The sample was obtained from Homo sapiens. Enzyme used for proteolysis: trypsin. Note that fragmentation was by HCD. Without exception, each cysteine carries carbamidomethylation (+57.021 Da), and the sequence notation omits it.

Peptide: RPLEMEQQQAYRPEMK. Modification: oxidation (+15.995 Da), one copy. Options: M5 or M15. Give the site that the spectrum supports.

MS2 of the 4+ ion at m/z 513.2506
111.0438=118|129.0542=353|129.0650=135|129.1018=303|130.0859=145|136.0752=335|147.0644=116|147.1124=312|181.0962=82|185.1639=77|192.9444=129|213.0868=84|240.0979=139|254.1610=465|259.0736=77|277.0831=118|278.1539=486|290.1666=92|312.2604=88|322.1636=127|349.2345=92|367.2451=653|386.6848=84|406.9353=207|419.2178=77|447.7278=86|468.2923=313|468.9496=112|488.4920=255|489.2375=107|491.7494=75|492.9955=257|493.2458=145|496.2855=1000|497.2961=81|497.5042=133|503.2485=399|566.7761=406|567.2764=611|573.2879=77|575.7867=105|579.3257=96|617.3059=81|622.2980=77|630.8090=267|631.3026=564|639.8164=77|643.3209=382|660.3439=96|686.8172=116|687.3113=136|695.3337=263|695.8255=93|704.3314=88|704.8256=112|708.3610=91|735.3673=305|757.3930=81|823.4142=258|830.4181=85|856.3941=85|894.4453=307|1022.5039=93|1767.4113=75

RPLEM[+15.9949]EQQQAYRPEMK, with M5 as the site. On the basis of y2 at 278.1539, b5 at 643.3209 and y7 at 894.4453, the site that fits is M5, not M15.

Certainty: 99%
Explained peaks: {"y1": 147.1124, "y2": 278.1539, "y5": 660.3439, "y6": 823.4142, "y7": 894.4453, "y7++": 447.7278, "y8": 1022.5039, "y9++": 575.7867, "y10++": 639.8164, "y11++": 704.3314, "b2": 254.1610, "b3": 367.2451, "b4": 496.2855, "b5": 643.3209, "b5++": 322.1636, "b6++": 386.6848, "b11++": 695.8255, "y1-H2O": 129.1018, "y1-NH3": 130.0859, "y8-NH3++": 503.2485, "y9-H2O++": 566.7761, "y9-NH3++": 567.2764, "y10-H2O++": 630.8090, "y10-NH3++": 631.3026, "y11-H2O++": 695.3337, "b3-H2O": 349.2345, "b5-CH4SO": 579.3257, "b6-CH4SO": 708.3610, "b11-H2O++": 686.8172, "b11-NH3++": 687.3113, "a4": 468.2923, "int EM[+15.9949]-H2O": 259.0736, "int EM[+15.9949]": 277.0831, "immonium Y": 136.0752}